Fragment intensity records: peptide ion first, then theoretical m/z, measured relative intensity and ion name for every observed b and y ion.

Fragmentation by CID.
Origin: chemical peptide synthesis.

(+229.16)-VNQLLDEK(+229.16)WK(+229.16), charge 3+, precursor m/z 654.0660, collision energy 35
mass_to_charge: 329.239 | height: 4 | ann: b1
mass_to_charge: 376.276 | height: 8 | ann: y1
mass_to_charge: 443.282 | height: 2 | ann: b2
mass_to_charge: 460.310 | height: 20 | ann: y3(2+)
mass_to_charge: 524.831 | height: 100 | ann: y4(2+)
mass_to_charge: 562.355 | height: 9 | ann: y2
mass_to_charge: 571.340 | height: 5 | ann: b3
mass_to_charge: 582.345 | height: 8 | ann: y5(2+)
mass_to_charge: 638.887 | height: 8 | ann: y6(2+)
mass_to_charge: 684.424 | height: 4 | ann: b4
mass_to_charge: 695.429 | height: 7 | ann: y7(2+)
mass_to_charge: 699.922 | height: 8 | ann: b8(2+)
mass_to_charge: 759.458 | height: 2 | ann: y8(2+)
mass_to_charge: 792.961 | height: 7 | ann: b9(2+)
mass_to_charge: 797.508 | height: 4 | ann: b5
mass_to_charge: 816.480 | height: 25 | ann: y9(2+)
mass_to_charge: 912.535 | height: 39 | ann: b6
mass_to_charge: 919.613 | height: 2 | ann: y3
mass_to_charge: 1041.578 | height: 7 | ann: b7
mass_to_charge: 1048.656 | height: 2 | ann: y4
mass_to_charge: 1163.682 | height: 2 | ann: y5

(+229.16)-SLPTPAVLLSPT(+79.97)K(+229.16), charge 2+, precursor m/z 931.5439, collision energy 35
mass_to_charge: 317.202 | height: 14 | ann: b1
mass_to_charge: 376.276 | height: 100 | ann: y1
mass_to_charge: 430.286 | height: 42 | ann: b2
mass_to_charge: 484.275 | height: 12 | ann: y6(2+)
mass_to_charge: 527.339 | height: 8 | ann: b3
mass_to_charge: 533.809 | height: 4 | ann: y7(2+)
mass_to_charge: 557.290 | height: 20 | ann: y2
mass_to_charge: 569.328 | height: 10 | ann: y8(2+)
mass_to_charge: 617.854 | height: 12 | ann: y9(2+)
mass_to_charge: 628.387 | height: 34 | ann: b4
mass_to_charge: 654.343 | height: 22 | ann: y3
mass_to_charge: 668.378 | height: 18 | ann: y10(2+)
mass_to_charge: 716.904 | height: 8 | ann: y11(2+)
mass_to_charge: 725.440 | height: 18 | ann: b5
mass_to_charge: 741.375 | height: 26 | ann: y4
mass_to_charge: 773.446 | height: 14 | ann: y12(2+)
mass_to_charge: 796.477 | height: 100 | ann: b6
mass_to_charge: 854.459 | height: 54 | ann: y5
mass_to_charge: 895.545 | height: 68 | ann: b7
mass_to_charge: 967.543 | height: 8 | ann: y6
mass_to_charge: 1008.629 | height: 22 | ann: b8
mass_to_charge: 1066.611 | height: 10 | ann: y7
mass_to_charge: 1121.713 | height: 40 | ann: b9
mass_to_charge: 1137.648 | height: 12 | ann: y8
mass_to_charge: 1208.745 | height: 60 | ann: b10
mass_to_charge: 1234.701 | height: 14 | ann: y9
mass_to_charge: 1305.798 | height: 8 | ann: b11
mass_to_charge: 1335.749 | height: 20 | ann: y10
mass_to_charge: 1432.801 | height: 24 | ann: y11
mass_to_charge: 1486.812 | height: 22 | ann: b12
mass_to_charge: 1545.885 | height: 4 | ann: y12

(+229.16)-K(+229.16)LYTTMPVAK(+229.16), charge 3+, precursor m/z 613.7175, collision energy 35
mass_to_charge: 294.218 | height: 2 | ann: b1(2+)
mass_to_charge: 322.221 | height: 12 | ann: y4(2+)
mass_to_charge: 350.760 | height: 4 | ann: b2(2+)
mass_to_charge: 376.276 | height: 9 | ann: y1
mass_to_charge: 387.741 | height: 2 | ann: y5(2+)
mass_to_charge: 432.291 | height: 12 | ann: b3(2+)
mass_to_charge: 447.313 | height: 23 | ann: y2
mass_to_charge: 482.815 | height: 13 | ann: b4(2+)
mass_to_charge: 533.339 | height: 50 | ann: b5(2+)
mass_to_charge: 546.381 | height: 10 | ann: y3
mass_to_charge: 570.320 | height: 2 | ann: y8(2+)
mass_to_charge: 587.428 | height: 3 | ann: b1
mass_to_charge: 598.859 | height: 92 | ann: b6(2+)
mass_to_charge: 643.434 | height: 100 | ann: y4
mass_to_charge: 647.386 | height: 3 | ann: b7(2+)
mass_to_charge: 696.920 | height: 12 | ann: b8(2+)
mass_to_charge: 700.512 | height: 1 | ann: b2
mass_to_charge: 732.438 | height: 6 | ann: b9(2+)
mass_to_charge: 774.474 | height: 8 | ann: y5
mass_to_charge: 863.576 | height: 2 | ann: b3
mass_to_charge: 875.522 | height: 6 | ann: y6
mass_to_charge: 964.623 | height: 2 | ann: b4
mass_to_charge: 976.570 | height: 4 | ann: y7
mass_to_charge: 1065.671 | height: 4 | ann: b5
mass_to_charge: 1139.633 | height: 1 | ann: y8
mass_to_charge: 1196.711 | height: 8 | ann: b6

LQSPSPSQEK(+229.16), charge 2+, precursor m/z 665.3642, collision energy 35
mass_to_charge: 242.150 | height: 6 | ann: b2
mass_to_charge: 329.182 | height: 8 | ann: b3
mass_to_charge: 376.276 | height: 10 | ann: y1
mass_to_charge: 409.234 | height: 15 | ann: y5(2+)
mass_to_charge: 426.235 | height: 5 | ann: b4
mass_to_charge: 452.750 | height: 7 | ann: y6(2+)
mass_to_charge: 501.277 | height: 50 | ann: y7(2+)
mass_to_charge: 505.318 | height: 7 | ann: y2
mass_to_charge: 513.267 | height: 4 | ann: b5
mass_to_charge: 544.793 | height: 100 | ann: y8(2+)
mass_to_charge: 608.822 | height: 8 | ann: y9(2+)
mass_to_charge: 610.320 | height: 3 | ann: b6
mass_to_charge: 633.377 | height: 32 | ann: y3
mass_to_charge: 697.352 | height: 1 | ann: b7
mass_to_charge: 720.409 | height: 3 | ann: y4
mass_to_charge: 817.462 | height: 21 | ann: y5
mass_to_charge: 825.410 | height: 3 | ann: b8
mass_to_charge: 904.494 | height: 3 | ann: y6
mass_to_charge: 954.453 | height: 3 | ann: b9
mass_to_charge: 1001.547 | height: 24 | ann: y7
mass_to_charge: 1088.578 | height: 21 | ann: y8

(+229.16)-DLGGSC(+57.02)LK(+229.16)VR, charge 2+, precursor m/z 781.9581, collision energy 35
mass_to_charge: 274.187 | height: 1 | ann: y2
mass_to_charge: 345.197 | height: 13 | ann: b1
mass_to_charge: 458.281 | height: 4 | ann: b2
mass_to_charge: 496.300 | height: 1 | ann: y6(2+)
mass_to_charge: 515.303 | height: 4 | ann: b3
mass_to_charge: 524.810 | height: 2 | ann: y7(2+)
mass_to_charge: 553.321 | height: 3 | ann: y8(2+)
mass_to_charge: 572.324 | height: 3 | ann: b4
mass_to_charge: 609.863 | height: 100 | ann: y9(2+)
mass_to_charge: 631.445 | height: 5 | ann: y3
mass_to_charge: 645.368 | height: 5 | ann: b8(2+)
mass_to_charge: 659.356 | height: 3 | ann: b5
mass_to_charge: 694.902 | height: 9 | ann: b9(2+)
mass_to_charge: 744.529 | height: 4 | ann: y4
mass_to_charge: 819.387 | height: 2 | ann: b6
mass_to_charge: 904.560 | height: 3 | ann: y5
mass_to_charge: 932.471 | height: 3 | ann: b7
mass_to_charge: 991.592 | height: 2 | ann: y6
mass_to_charge: 1048.614 | height: 4 | ann: y7
mass_to_charge: 1105.635 | height: 13 | ann: y8
mass_to_charge: 1218.719 | height: 15 | ann: y9
mass_to_charge: 1289.729 | height: 4 | ann: b8
mass_to_charge: 1388.797 | height: 10 | ann: b9

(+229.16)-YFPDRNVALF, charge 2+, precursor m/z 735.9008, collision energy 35
mass_to_charge: 279.170 | height: 3 | ann: y2
mass_to_charge: 393.234 | height: 28 | ann: b1
mass_to_charge: 454.745 | height: 10 | ann: b5(2+)
mass_to_charge: 466.253 | height: 2 | ann: y8(2+)
mass_to_charge: 511.766 | height: 12 | ann: b6(2+)
mass_to_charge: 539.788 | height: 1 | ann: y9(2+)
mass_to_charge: 540.302 | height: 35 | ann: b2
mass_to_charge: 561.301 | height: 20 | ann: b7(2+)
mass_to_charge: 563.319 | height: 1 | ann: y5
mass_to_charge: 596.819 | height: 96 | ann: b8(2+)
mass_to_charge: 637.355 | height: 2 | ann: b3
mass_to_charge: 653.361 | height: 100 | ann: b9(2+)
mass_to_charge: 719.420 | height: 62 | ann: y6
mass_to_charge: 752.382 | height: 56 | ann: b4
mass_to_charge: 834.447 | height: 2 | ann: y7
mass_to_charge: 908.483 | height: 3 | ann: b5
mass_to_charge: 931.500 | height: 44 | ann: y8
mass_to_charge: 1022.526 | height: 1 | ann: b6
mass_to_charge: 1078.568 | height: 35 | ann: y9
mass_to_charge: 1121.594 | height: 5 | ann: b7
mass_to_charge: 1192.631 | height: 12 | ann: b8
mass_to_charge: 1305.715 | height: 3 | ann: b9

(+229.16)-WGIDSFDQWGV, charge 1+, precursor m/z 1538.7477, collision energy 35
mass_to_charge: 473.271 | height: 3 | ann: b2
mass_to_charge: 586.355 | height: 8 | ann: b3
mass_to_charge: 701.382 | height: 58 | ann: b4
mass_to_charge: 788.414 | height: 9 | ann: b5
mass_to_charge: 935.482 | height: 9 | ann: b6
mass_to_charge: 953.400 | height: 2 | ann: y8
mass_to_charge: 1050.509 | height: 100 | ann: b7
mass_to_charge: 1178.568 | height: 49 | ann: b8
mass_to_charge: 1364.647 | height: 39 | ann: b9
mass_to_charge: 1421.669 | height: 25 | ann: b10

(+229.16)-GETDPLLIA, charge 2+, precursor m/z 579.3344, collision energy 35
mass_to_charge: 203.139 | height: 19 | ann: y2
mass_to_charge: 842.446 | height: 12 | ann: b6
mass_to_charge: 955.530 | height: 100 | ann: b7